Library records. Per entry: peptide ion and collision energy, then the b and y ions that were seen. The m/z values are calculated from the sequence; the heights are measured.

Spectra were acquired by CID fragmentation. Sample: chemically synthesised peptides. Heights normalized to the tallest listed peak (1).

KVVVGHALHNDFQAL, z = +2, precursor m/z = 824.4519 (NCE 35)
BEGIN PEAKS
| 758.905 | 1.00 | <b_14++>
| 723.386 | 0.98 | <b_13++>
| 659.357 | 0.17 | <b_12++>
| 760.404 | 0.17 | <y_14++>
| 804.509 | 0.17 | <b_8>
| 1170.638 | 0.15 | <b_11>
| 710.870 | 0.14 | <y_13++>
| 941.568 | 0.14 | <b_9>
| 844.395 | 0.13 | <y_7>
| 1222.596 | 0.13 | <y_11>
| 691.425 | 0.11 | <b_7>
| 1317.706 | 0.11 | <b_12>
| 1028.516 | 0.10 | <y_9>
| 585.823 | 0.08 | <b_11++>
| 620.388 | 0.08 | <b_6>
| 1321.665 | 0.07 | <y_12>
| 957.479 | 0.06 | <y_8>
| 1055.611 | 0.06 | <b_10>
| 426.307 | 0.04 | <b_4>
| 707.336 | 0.04 | <y_6>
| 1165.575 | 0.04 | <y_10>
| 327.239 | 0.03 | <b_3>
| 478.266 | 0.03 | <y_4>
| 514.762 | 0.03 | <y_9++>
| 483.329 | 0.02 | <b_5>
| 593.293 | 0.02 | <y_5>
| 611.802 | 0.02 | <y_11++>
| 1420.733 | 0.02 | <y_13>
| 1519.802 | 0.02 | <y_14>
| 331.198 | 0.01 | <y_3>
| 402.758 | 0.01 | <b_8++>
| 471.288 | 0.01 | <b_9++>
| 583.291 | 0.01 | <y_10++>
END PEAKS

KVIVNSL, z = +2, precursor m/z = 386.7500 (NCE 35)
BEGIN PEAKS
| 440.323 | 1.00 | <b_4>
| 341.255 | 0.83 | <b_3>
| 641.398 | 0.59 | <b_6>
| 333.177 | 0.57 | <y_3>
| 432.245 | 0.56 | <y_4>
| 554.366 | 0.51 | <b_5>
| 219.134 | 0.44 | <y_2>
| 545.329 | 0.17 | <y_5>
| 132.102 | 0.14 | <y_1>
| 321.203 | 0.12 | <b_6++>
| 228.171 | 0.11 | <b_2>
END PEAKS

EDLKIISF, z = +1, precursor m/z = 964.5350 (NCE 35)
BEGIN PEAKS
| 712.424 | 1.00 | <b_6>
| 599.340 | 0.62 | <b_5>
| 799.456 | 0.48 | <b_7>
| 720.465 | 0.45 | <y_6>
| 486.256 | 0.17 | <b_4>
| 607.381 | 0.07 | <y_5>
| 358.161 | 0.04 | <b_3>
| 835.492 | 0.02 | <y_7>
END PEAKS

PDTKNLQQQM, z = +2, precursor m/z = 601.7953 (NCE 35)
BEGIN PEAKS
| 534.234 | 1.00 | <y_4>
| 797.415 | 0.84 | <b_7>
| 527.270 | 0.83 | <b_9++>
| 925.474 | 0.61 | <b_8>
| 669.357 | 0.51 | <b_6>
| 761.361 | 0.30 | <y_6>
| 442.230 | 0.29 | <b_4>
| 556.273 | 0.27 | <b_5>
| 990.504 | 0.27 | <y_8>
| 399.211 | 0.23 | <b_7++>
| 314.135 | 0.21 | <b_3>
| 406.175 | 0.21 | <y_3>
| 463.241 | 0.17 | <b_8++>
| 213.087 | 0.16 | <b_2>
| 278.117 | 0.16 | <y_2>
| 889.456 | 0.11 | <y_7>
| 445.232 | 0.10 | <y_7++>
| 495.755 | 0.07 | <y_8++>
| 553.269 | 0.07 | <y_9++>
| 647.318 | 0.07 | <y_5>
| 1105.531 | 0.06 | <y_9>
| 335.182 | 0.03 | <b_6++>
| 1053.532 | 0.03 | <b_9>
| 278.640 | 0.01 | <b_5++>
END PEAKS

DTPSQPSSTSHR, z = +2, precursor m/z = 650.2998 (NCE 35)
BEGIN PEAKS
| 542.263 | 1.00 | <y_10++>
| 771.374 | 0.78 | <y_7>
| 592.786 | 0.42 | <y_11++>
| 529.225 | 0.08 | <b_5>
| 899.433 | 0.07 | <y_8>
| 493.736 | 0.05 | <y_9++>
| 986.465 | 0.04 | <y_9>
| 1083.518 | 0.04 | <y_10>
| 314.135 | 0.02 | <b_3>
| 450.220 | 0.02 | <y_8++>
| 500.258 | 0.02 | <y_4>
| 674.322 | 0.02 | <y_6>
| 399.210 | 0.01 | <y_3>
END PEAKS

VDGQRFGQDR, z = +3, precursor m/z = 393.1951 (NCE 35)
BEGIN PEAKS
| 539.755 | 1.00 | <y_9++>
| 482.241 | 0.12 | <y_8++>
| 453.731 | 0.02 | <y_7++>
| 175.119 | 0.01 | <y_1>
| 215.103 | 0.01 | <b_2>
| 475.226 | 0.01 | <y_4>
| 502.233 | 0.01 | <b_9++>
END PEAKS

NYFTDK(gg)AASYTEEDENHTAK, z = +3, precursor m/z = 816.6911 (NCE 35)
BEGIN PEAKS
| 1012.446 | 1.00 | <y_17++>
| 1085.980 | 0.76 | <y_18++>
| 961.922 | 0.32 | <y_16++>
| 783.339 | 0.30 | <y_14++>
| 904.408 | 0.25 | <y_15++>
| 712.302 | 0.18 | <y_12++>
| 747.821 | 0.18 | <y_13++>
| 425.182 | 0.17 | <b_3>
| 668.786 | 0.10 | <y_11++>
| 943.412 | 0.10 | <y_8>
| 1173.502 | 0.10 | <y_10>
| 587.255 | 0.09 | <y_10++>
| 699.342 | 0.09 | <y_6>
| 753.331 | 0.08 | <b_12++>
| 1065.438 | 0.08 | <b_17++>
| 954.432 | 0.07 | <b_7>
| 1072.454 | 0.07 | <y_9>
| 278.114 | 0.06 | <b_2>
| 641.257 | 0.06 | <b_5>
| 536.731 | 0.05 | <y_9++>
| 556.754 | 0.05 | <b_9++>
| 570.299 | 0.05 | <y_5>
| 1025.469 | 0.05 | <b_8>
| 1115.962 | 0.05 | <b_18++>
| 319.198 | 0.04 | <y_3>
| 407.688 | 0.04 | <y_7++>
| 456.257 | 0.04 | <y_4>
| 526.230 | 0.04 | <b_4>
| 688.810 | 0.04 | <b_11++>
| 883.394 | 0.04 | <b_6>
| 1423.597 | 0.04 | <y_12>
| 638.286 | 0.03 | <b_10++>
| 875.366 | 0.03 | <b_14++>
| 939.887 | 0.03 | <b_15++>
| 996.908 | 0.03 | <b_16++>
| 1151.480 | 0.03 | <b_19++>
| 1167.511 | 0.03 | <y_19++>
| 1275.564 | 0.03 | <b_10>
| 1336.565 | 0.03 | <y_11>
| 350.175 | 0.02 | <y_6++>
| 472.209 | 0.02 | <y_8++>
| 1112.501 | 0.02 | <b_9>
| 1494.634 | 0.02 | <y_13>
| 442.201 | 0.01 | <b_6++>
| 477.719 | 0.01 | <b_7++>
| 513.238 | 0.01 | <b_8++>
| 1565.671 | 0.01 | <y_14>
| 1749.724 | 0.01 | <b_14>
END PEAKS

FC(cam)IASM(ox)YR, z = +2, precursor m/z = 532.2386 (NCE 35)
BEGIN PEAKS
| 756.371 | 1.00 | <y_6>
| 643.287 | 0.68 | <y_5>
| 308.106 | 0.50 | <b_2>
| 572.250 | 0.25 | <y_4>
| 421.190 | 0.23 | <b_3>
| 458.704 | 0.11 | <y_7++>
| 492.228 | 0.11 | <b_4>
| 338.182 | 0.06 | <y_2>
| 485.218 | 0.05 | <y_3>
| 726.295 | 0.03 | <b_6>
| 579.260 | 0.02 | <b_5>
| 889.358 | 0.02 | <b_7>
| 916.402 | 0.02 | <y_7>
| 378.689 | 0.01 | <y_6++>
END PEAKS

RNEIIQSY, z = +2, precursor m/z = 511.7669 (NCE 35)
BEGIN PEAKS
| 754.421 | 1.00 | <b_6>
| 269.113 | 0.69 | <y_2>
| 626.362 | 0.63 | <b_5>
| 421.230 | 0.36 | <b_7++>
| 397.172 | 0.35 | <y_3>
| 841.453 | 0.35 | <b_7>
| 182.081 | 0.25 | <y_1>
| 400.194 | 0.22 | <b_3>
| 377.714 | 0.05 | <b_6++>
| 313.685 | 0.02 | <b_5++>
| 623.340 | 0.02 | <y_5>
| 271.151 | 0.01 | <b_2>
END PEAKS

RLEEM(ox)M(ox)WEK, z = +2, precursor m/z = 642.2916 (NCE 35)
BEGIN PEAKS
| 1137.470 | 1.00 | <b_8>
| 528.278 | 0.73 | <b_4>
| 1008.428 | 0.59 | <b_7>
| 609.270 | 0.57 | <y_4>
| 399.235 | 0.50 | <b_3>
| 822.348 | 0.50 | <b_6>
| 756.305 | 0.32 | <y_5>
| 569.239 | 0.30 | <b_8++>
| 885.348 | 0.30 | <y_6>
| 462.235 | 0.23 | <y_3>
| 276.155 | 0.20 | <y_2>
| 675.313 | 0.20 | <b_5>
| 270.192 | 0.18 | <b_2>
| 504.717 | 0.18 | <b_7++>
| 564.241 | 0.11 | <y_8++>
| 411.678 | 0.09 | <b_6++>
| 1127.475 | 0.07 | <y_8>
| 1014.391 | 0.05 | <y_7>
END PEAKS